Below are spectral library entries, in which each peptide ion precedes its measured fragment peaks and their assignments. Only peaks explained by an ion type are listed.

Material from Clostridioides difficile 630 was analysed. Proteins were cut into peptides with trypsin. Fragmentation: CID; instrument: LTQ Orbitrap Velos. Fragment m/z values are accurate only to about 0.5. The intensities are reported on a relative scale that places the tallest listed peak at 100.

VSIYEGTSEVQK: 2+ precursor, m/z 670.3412
(282.16,10) <b3-H2O>
(374.20,8) <y3>
(463.27,7) <b4>
(503.25,15) <y4>
(574.32,11) <b5-H2O>
(577.47,25) <y10++>
(590.40,13) <y5>
(592.29,11) <b5>
(661.20,100) <p-H2O++>
(691.40,12) <y6>
(732.42,7) <b7-H2O>
(748.40,52) <y7>
(749.36,18) <y7 isotope>
(859.50,7) <y8-H2O>
(877.43,34) <y8>
(878.45,14) <y8 isotope>
(966.51,8) <b9>
(1037.56,6) <a10>
(1040.47,43) <y9>
(1041.50,20) <y9 isotope>
(1065.44,10) <b10>
(1153.65,7) <y10>
(1193.58,16) <b11>
(1194.61,11) <b11 isotope>
Probability correct: 99%